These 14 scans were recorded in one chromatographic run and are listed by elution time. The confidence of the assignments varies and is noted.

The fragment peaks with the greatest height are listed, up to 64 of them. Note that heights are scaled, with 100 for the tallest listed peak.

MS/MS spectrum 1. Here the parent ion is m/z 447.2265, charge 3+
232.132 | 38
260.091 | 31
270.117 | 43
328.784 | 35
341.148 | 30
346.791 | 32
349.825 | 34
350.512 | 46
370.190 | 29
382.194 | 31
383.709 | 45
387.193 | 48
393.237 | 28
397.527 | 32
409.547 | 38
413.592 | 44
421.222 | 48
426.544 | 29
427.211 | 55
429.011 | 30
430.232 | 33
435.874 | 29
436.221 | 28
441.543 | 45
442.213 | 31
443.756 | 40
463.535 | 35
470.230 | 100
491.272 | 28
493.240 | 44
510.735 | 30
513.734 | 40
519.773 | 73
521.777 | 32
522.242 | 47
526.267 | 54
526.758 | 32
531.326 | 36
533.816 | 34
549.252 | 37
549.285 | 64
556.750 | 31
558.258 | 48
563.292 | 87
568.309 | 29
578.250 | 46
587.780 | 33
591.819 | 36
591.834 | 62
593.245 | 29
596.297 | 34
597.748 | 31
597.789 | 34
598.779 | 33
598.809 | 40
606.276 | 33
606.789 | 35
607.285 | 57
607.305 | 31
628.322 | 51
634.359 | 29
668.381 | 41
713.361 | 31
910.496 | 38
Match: KPEGSQDKSLHN
Confidence: high
Theoretical neutral mass: 1338.6528 Da
Precursor neutral mass: 1338.658 Da
Fragment annotation: 470.230 [y4]; 427.211 [b8-17^2+]; 441.543 [precursor-17^3+]; 493.240 [y9^2+]; 270.117 [y2]; 549.252 [y10-17^2+]; 606.276 [y11^2+]; 526.758 [b10-18^2+]; 713.361 [y6]

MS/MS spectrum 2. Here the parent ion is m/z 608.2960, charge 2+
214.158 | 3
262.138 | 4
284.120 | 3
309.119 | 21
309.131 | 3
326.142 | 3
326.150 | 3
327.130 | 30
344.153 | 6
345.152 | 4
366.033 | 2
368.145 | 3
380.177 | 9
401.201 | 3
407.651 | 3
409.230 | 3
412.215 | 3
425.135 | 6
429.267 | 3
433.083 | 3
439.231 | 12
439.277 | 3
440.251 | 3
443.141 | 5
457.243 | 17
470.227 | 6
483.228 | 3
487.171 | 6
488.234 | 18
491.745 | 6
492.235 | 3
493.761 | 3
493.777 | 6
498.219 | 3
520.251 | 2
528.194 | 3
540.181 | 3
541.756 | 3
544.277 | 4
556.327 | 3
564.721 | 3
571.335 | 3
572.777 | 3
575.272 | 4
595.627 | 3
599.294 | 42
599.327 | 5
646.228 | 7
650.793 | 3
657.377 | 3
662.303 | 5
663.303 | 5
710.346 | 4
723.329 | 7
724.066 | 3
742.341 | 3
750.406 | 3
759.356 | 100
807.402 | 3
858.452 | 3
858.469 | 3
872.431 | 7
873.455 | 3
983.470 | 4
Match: QSQLPSSPEDK
Confidence: very high
Theoretical neutral mass: 1214.5779 Da
Precursor neutral mass: 1214.577 Da
Fragment annotation: 759.356 [y7]; 599.294 [precursor-18^2+]; 327.130 [b3-17]; 488.234 [y4]; 457.243 [b4]; 439.231 [b4-18]; 380.177 [y7^2+]; 872.431 [y8]; 491.745 [y9-18^2+]; 344.153 [b3]; 470.227 [y4-18]; 662.303 [y6]; 262.138 [y2]; 710.346 [b7-18]; 575.272 [y5]; 983.470 [y9-17]; 544.277 [y10^2+]; 326.142 [b3-18]; 498.219 [internal PSSPE]; 492.235 [y9-17^2+]; 807.402 [b8-18]

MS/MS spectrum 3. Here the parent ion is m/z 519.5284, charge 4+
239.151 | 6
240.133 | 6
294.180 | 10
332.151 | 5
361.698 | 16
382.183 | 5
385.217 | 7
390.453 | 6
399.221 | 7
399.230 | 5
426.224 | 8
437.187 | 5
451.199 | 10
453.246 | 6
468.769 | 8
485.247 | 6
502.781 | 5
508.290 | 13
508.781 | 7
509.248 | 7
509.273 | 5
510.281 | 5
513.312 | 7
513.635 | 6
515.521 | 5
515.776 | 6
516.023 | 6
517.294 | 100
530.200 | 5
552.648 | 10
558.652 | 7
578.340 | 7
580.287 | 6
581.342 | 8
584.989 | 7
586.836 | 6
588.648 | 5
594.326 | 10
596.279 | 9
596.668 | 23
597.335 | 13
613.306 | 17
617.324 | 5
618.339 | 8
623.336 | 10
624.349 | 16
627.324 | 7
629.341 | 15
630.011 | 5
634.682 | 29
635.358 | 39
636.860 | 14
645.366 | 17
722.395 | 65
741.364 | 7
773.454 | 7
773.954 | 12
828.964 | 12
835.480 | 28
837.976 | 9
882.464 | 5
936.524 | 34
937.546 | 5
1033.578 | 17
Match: [+42.0106]-MNNQKQQKPTLSGQRFK
Confidence: very high
Theoretical neutral mass: 2074.0742 Da
Precursor neutral mass: 2074.084 Da
Fragment annotation: 517.294 [y9^2+]; 722.395 [y6]; 635.358 [y5]; 936.524 [y8]; 634.682 [y16^3+]; 835.480 [y7]; 596.668 [y15^3+]; 1033.578 [y9]; 645.366 [y11^2+]; 361.698 [y6^2+]; 636.860 [y11-17^2+]; 508.290 [y9-18^2+]; 828.964 [y14-17^2+]; 773.954 [y13^2+ iso1]; 294.180 [y2]; 468.769 [y8^2+]; 618.339 [y5-17]; 581.342 [y10^2+]; 773.454 [y13^2+]; 508.781 [y9-17^2+]; 513.312 [internal KQQK]; 385.217 [internal QKQ]; 399.221 [internal PTLS]; 578.340 [y4]; 558.652 [y14^3+]; 485.247 [internal NNQK]; 882.464 [b15-18^2+]; 530.200 [b4]

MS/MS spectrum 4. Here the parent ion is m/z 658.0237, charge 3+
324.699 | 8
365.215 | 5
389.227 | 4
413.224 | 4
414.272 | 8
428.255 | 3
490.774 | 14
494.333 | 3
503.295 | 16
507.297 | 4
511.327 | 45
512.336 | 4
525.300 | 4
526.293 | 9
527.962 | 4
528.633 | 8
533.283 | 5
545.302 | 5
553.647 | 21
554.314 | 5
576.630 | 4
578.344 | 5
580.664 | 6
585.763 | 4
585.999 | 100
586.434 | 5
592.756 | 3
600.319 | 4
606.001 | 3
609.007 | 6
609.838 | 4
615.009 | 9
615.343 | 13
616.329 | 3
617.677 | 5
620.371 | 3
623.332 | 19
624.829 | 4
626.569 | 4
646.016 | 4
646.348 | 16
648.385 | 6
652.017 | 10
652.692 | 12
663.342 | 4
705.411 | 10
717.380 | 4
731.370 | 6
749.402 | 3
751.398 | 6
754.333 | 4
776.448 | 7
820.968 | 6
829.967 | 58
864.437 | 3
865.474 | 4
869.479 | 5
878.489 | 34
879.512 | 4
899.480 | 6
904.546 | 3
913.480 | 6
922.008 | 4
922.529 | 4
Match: [+42.0106]-SSPPEGKLETKAGHPPAVK
Confidence: very high
Theoretical neutral mass: 1971.0425 Da
Precursor neutral mass: 1971.049 Da
Fragment annotation: 585.999 [y17^3+]; 829.967 [y16^2+]; 511.327 [y5]; 878.489 [y17^2+]; 553.647 [y16^3+]; 503.295 [y10^2+]; 615.343 [y12-18^2+]; 652.017 [precursor-18^3+]; 705.411 [y7]; 615.009 [y18^3+]; 414.272 [y4]; 324.699 [y6^2+]; 776.448 [y8]; 820.968 [y16-18^2+]; 913.480 [b18^2+]; 731.370 [b14^2+]; 648.385 [y6]; 869.479 [y17-18^2+]; 922.008 [y18^2+]; 904.546 [y9]; 428.255 [internal EGKL]

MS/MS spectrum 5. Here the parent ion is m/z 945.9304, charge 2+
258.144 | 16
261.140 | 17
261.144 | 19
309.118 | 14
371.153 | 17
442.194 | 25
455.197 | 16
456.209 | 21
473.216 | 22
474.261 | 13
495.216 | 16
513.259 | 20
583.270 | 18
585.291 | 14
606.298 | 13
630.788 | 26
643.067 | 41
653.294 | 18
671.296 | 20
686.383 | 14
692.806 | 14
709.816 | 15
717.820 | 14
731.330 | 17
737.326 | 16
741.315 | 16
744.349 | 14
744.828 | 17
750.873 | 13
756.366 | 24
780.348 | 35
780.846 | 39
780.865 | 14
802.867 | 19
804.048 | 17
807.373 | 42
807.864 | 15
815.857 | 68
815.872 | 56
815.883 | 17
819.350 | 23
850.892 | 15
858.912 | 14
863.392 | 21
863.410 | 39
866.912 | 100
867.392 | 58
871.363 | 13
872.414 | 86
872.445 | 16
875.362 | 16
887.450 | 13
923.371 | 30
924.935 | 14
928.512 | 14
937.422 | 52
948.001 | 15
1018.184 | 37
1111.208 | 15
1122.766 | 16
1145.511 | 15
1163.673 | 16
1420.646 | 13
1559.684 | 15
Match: GTPDTGAASEEKGDTAAALE
Confidence: high
Theoretical neutral mass: 1889.8490 Da
Precursor neutral mass: 1889.846 Da
Fragment annotation: 866.912 [y18^2+]; 872.414 [b19^2+]; 815.857 [b18^2+]; 937.422 [precursor-17^2+]; 780.846 [b17^2+ iso1]; 780.348 [b17^2+]; 442.194 [internal PDTGA]; 863.392 [b19-18^2+]; 671.296 [b8]; 261.144 [y2]; 653.294 [b8-18]; 371.153 [b4]; 744.828 [b16^2+]; 1559.684 [b17]; 474.261 [y5]

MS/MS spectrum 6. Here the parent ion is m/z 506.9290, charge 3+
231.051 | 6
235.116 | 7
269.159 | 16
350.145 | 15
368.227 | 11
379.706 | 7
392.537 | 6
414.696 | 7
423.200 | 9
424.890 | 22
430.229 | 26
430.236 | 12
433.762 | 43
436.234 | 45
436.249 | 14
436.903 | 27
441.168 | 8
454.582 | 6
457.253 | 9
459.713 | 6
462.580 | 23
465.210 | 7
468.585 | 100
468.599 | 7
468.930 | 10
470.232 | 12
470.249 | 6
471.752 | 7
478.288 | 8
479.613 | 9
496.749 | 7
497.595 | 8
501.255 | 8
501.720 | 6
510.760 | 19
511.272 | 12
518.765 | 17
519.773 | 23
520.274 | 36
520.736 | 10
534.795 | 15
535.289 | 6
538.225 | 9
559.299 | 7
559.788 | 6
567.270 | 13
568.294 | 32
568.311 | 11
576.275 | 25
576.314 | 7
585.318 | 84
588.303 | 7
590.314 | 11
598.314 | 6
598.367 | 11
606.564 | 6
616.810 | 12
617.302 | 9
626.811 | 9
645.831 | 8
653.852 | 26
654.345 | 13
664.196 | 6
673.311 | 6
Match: DPHTSDGRTAIVHL
Confidence: very high
Theoretical neutral mass: 1517.7587 Da
Precursor neutral mass: 1517.765 Da
Fragment annotation: 468.585 [y13^3+]; 585.318 [y11^2+]; 436.234 [y12^3+]; 433.762 [y8^2+]; 653.852 [y12^2+]; 576.275 [b11^2+]; 269.159 [y2]; 534.795 [y10^2+]; 350.145 [b3]; 567.270 [b11-18^2+]; 616.810 [b12-18^2+]; 368.227 [y3]; 538.225 [b5]; 617.302 [b12-17^2+]; 423.200 [internal PHTS]; 501.255 [precursor-17^3+]; 576.314 [y11-18^2+]

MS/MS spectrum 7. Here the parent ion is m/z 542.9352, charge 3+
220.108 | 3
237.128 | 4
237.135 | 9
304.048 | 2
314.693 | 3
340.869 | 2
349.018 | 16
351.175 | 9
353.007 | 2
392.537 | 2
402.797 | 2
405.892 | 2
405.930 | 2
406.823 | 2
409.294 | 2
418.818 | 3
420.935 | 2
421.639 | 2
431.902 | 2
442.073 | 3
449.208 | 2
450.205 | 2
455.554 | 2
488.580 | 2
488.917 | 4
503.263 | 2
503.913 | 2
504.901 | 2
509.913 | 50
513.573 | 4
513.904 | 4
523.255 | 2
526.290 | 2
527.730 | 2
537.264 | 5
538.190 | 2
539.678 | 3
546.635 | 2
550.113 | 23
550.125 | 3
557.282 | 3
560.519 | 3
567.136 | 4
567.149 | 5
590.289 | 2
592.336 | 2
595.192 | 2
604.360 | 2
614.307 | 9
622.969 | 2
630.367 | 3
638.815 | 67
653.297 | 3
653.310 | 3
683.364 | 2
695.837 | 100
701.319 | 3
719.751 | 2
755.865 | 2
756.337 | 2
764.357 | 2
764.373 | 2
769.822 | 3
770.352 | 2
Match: VHNPSRPWWERY
Confidence: high
Theoretical neutral mass: 1625.7851 Da
Precursor neutral mass: 1625.784 Da
Fragment annotation: 695.837 [y10^2+]; 638.815 [y9^2+]; 509.913 [y11^3+]; 351.175 [b3]; 237.135 [b2]; 537.264 [precursor-17^3+]; 653.310 [y4]; 764.373 [y11^2+]; 590.289 [y8^2+]

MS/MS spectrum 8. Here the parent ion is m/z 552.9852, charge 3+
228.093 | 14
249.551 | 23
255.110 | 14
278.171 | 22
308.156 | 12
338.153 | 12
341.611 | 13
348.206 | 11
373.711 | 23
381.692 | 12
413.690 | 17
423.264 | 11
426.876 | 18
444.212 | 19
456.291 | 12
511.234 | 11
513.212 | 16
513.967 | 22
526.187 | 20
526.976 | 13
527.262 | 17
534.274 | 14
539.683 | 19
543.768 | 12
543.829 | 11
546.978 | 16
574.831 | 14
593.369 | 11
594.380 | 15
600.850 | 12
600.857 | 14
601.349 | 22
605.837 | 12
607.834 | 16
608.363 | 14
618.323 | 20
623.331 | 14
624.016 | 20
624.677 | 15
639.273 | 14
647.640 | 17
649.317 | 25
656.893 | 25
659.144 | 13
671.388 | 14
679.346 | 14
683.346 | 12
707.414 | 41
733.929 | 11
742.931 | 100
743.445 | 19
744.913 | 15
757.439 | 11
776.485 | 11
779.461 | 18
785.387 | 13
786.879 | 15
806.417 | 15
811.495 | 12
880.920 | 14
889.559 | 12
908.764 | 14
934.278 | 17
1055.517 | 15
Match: TAATLNSRVSTVALPR
Confidence: high
Theoretical neutral mass: 1655.9319 Da
Precursor neutral mass: 1655.934 Da
Fragment annotation: 742.931 [y14^2+]; 707.414 [y13^2+]; 656.893 [y12^2+]; 743.445 [y7]; 546.978 [precursor-18^3+]; 456.291 [y4]; 733.929 [y14-18^2+]

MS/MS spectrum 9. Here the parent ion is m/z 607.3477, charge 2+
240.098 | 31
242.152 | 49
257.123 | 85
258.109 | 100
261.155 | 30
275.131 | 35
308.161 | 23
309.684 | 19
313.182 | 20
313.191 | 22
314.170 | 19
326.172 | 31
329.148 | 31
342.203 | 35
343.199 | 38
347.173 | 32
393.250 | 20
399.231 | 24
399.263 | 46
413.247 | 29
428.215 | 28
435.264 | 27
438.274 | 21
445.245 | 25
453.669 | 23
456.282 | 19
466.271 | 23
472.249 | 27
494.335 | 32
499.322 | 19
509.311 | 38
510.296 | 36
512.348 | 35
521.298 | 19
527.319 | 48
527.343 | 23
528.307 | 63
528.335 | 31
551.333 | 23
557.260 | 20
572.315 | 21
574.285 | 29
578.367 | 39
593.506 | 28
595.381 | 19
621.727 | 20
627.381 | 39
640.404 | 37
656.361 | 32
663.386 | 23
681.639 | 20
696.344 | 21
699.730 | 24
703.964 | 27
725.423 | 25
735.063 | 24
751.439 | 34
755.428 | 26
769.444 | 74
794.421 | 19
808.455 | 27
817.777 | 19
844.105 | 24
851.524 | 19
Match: LQTLALEVAQQ
Confidence: very high
Theoretical neutral mass: 1212.6714 Da
Precursor neutral mass: 1212.681 Da
Fragment annotation: 258.109 [y2-17]; 257.123 [y2-18]; 769.444 [b7]; 242.152 [b2]; 527.319 [b5]; 399.263 [internal TLAL]; 343.199 [b3]; 509.311 [b5-18]; 640.404 [b6]; 510.296 [b5-17]; 342.203 [internal LEV]; 751.439 [b7-18]; 326.172 [b3-17]; 329.148 [y3-17]; 574.285 [y5]; 428.215 [y4-17]; 445.245 [y4]; 438.274 [b4-18]; 557.260 [y5-17]; 314.170 [internal ALE]; 456.282 [b4]; 499.322 [a5]

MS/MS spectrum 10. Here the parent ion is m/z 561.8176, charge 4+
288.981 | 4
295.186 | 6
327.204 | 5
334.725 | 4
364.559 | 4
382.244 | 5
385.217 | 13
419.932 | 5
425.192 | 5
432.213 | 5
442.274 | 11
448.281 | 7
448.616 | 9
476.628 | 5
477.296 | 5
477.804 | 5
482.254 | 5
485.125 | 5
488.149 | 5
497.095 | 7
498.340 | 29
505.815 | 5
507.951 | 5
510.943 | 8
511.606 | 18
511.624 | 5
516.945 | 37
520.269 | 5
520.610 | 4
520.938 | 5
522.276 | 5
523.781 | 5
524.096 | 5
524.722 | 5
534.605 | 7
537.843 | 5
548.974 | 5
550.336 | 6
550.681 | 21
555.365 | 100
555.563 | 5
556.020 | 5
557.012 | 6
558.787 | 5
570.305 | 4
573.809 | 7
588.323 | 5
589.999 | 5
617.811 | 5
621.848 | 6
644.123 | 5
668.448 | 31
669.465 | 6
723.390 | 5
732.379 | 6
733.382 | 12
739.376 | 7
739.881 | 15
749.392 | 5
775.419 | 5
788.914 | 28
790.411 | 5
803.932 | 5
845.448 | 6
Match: RDIPSYKWKTDSVIGPIRL
Confidence: high
Theoretical neutral mass: 2243.2426 Da
Precursor neutral mass: 2243.241 Da
Fragment annotation: 555.365 [y5]; 668.448 [y6]; 498.340 [y4]; 788.914 [b13^2+]; 385.217 [b3]; 739.376 [b12^2+]; 732.379 [b6]; 845.448 [b14^2+]; 523.781 [b8^2+]; 432.213 [internal KTDS]; 588.323 [y15^3+]; 334.725 [y6^2+]

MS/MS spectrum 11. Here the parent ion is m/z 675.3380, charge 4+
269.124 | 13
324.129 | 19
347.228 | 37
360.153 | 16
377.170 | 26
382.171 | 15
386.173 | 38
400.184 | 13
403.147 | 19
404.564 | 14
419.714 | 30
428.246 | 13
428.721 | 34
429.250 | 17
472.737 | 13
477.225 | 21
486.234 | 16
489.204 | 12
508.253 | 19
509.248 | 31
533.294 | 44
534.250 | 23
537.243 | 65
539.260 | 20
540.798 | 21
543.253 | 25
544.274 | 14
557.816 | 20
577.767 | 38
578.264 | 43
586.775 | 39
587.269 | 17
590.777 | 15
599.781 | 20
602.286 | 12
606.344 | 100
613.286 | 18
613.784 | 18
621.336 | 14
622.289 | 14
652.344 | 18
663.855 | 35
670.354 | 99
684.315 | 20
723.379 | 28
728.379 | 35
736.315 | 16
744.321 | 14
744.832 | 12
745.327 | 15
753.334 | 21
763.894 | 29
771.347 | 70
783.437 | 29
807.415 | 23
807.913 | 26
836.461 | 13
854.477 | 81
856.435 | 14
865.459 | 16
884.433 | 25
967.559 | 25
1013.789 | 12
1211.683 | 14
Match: LSCPPWSLSNFEQLVTSLTLHDPN
Confidence: low
Precursor neutral mass: 2697.323 Da
Fragment annotation: 771.347 [b7]; 578.264 [y5-17]; 807.913 [y14^2+ iso1]; 884.433 [b8]; 807.415 [y14^2+]; 753.334 [b7-18]; 684.315 [b6]; 856.435 [a8]

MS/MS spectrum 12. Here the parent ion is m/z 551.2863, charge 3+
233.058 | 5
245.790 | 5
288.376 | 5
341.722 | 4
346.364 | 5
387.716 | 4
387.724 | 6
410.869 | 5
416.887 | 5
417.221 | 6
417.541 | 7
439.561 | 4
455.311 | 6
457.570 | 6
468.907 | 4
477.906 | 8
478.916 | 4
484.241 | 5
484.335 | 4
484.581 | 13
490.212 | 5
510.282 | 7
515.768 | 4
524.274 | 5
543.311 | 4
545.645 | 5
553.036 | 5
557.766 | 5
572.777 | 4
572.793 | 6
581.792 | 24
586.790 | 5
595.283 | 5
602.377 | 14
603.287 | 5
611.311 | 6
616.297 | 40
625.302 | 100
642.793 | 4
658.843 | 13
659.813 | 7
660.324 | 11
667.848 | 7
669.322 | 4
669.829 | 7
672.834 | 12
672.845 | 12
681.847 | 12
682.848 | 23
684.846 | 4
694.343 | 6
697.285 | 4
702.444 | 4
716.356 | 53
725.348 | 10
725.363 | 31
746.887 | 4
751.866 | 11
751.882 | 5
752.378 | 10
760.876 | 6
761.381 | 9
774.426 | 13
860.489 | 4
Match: RKGIFGDWSDSISAL
Confidence: very high
Theoretical neutral mass: 1650.8366 Da
Precursor neutral mass: 1650.837 Da
Fragment annotation: 625.302 [b11^2+]; 716.356 [b13-18^2+]; 616.297 [b11-18^2+]; 725.363 [b13^2+]; 581.792 [b10^2+]; 602.377 [b5]; 774.426 [b7]; 681.847 [b12^2+]; 672.834 [b12-18^2+]; 751.866 [b14-18^2+]; 752.378 [b14-17^2+]; 761.381 [b14^2+ iso1]; 455.311 [b4]; 760.876 [b14^2+]; 524.274 [b9^2+]; 515.768 [b9-17^2+]; 572.777 [b10-18^2+]; 387.716 [b7^2+]

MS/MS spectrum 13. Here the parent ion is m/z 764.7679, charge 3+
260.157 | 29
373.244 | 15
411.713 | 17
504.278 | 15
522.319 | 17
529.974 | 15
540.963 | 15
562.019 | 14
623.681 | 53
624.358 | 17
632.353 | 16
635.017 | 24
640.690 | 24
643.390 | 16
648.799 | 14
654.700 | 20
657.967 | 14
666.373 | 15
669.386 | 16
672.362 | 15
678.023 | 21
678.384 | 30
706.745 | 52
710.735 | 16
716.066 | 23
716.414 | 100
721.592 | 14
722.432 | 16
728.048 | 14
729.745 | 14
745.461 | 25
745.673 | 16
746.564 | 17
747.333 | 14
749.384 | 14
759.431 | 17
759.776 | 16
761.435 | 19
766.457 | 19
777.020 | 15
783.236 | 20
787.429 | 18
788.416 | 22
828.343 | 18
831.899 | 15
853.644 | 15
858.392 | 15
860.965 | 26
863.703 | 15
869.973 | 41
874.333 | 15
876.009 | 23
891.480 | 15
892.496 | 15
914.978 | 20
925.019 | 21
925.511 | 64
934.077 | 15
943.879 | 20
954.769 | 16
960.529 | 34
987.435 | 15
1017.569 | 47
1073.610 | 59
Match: AFGRLSTSIRELQNFKALLQ
Confidence: high
Theoretical neutral mass: 2291.2750 Da
Precursor neutral mass: 2291.282 Da
Fragment annotation: 1073.610 [b19^2+]; 960.529 [b17^2+]; 260.157 [y2]; 860.965 [b15^2+]; 925.019 [b16^2+]; 787.429 [b14^2+]; 632.353 [b6]; 373.244 [y3]; 666.373 [b12^2+]

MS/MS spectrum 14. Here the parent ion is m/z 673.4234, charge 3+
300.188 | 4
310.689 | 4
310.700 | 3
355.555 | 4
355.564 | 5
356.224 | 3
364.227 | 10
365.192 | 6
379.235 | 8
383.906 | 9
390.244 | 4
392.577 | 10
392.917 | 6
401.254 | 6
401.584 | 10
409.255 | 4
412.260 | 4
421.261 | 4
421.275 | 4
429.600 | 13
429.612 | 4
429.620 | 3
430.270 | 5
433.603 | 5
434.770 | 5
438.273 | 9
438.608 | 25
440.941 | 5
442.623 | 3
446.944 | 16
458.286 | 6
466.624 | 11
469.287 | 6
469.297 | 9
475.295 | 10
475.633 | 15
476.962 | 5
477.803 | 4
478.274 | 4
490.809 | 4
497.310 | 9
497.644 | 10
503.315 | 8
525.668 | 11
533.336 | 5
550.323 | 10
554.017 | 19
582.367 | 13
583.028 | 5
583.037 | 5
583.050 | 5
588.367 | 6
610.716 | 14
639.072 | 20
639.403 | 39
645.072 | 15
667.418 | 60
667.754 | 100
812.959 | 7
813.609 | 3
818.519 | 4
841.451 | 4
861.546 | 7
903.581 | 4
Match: ELLNKLIKYIQIKFVR
Confidence: low
Precursor neutral mass: 2017.248 Da
Fragment annotation: 667.754 [precursor-17^3+]; 667.418 [precursor-18^3+]; 903.581 [y7]; 421.261 [y3]; 356.224 [b3]

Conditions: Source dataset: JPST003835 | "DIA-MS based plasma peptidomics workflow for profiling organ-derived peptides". Sample source (organism): Mus musculus. The study builds a DIA-MS peptidomics workflow for mouse plasma, using organ-derived peptides to make empirical spectral libraries. Peptide extracts from plasma and eleven organs were acquired by DDA and DIA, used to build libraries, and then applied to plasma DIA data. The sample: material: pancreas; extract: endogenous peptide extract. The samples were not digested with a protease. Measurements were performed with timsTOF HT as the instrument.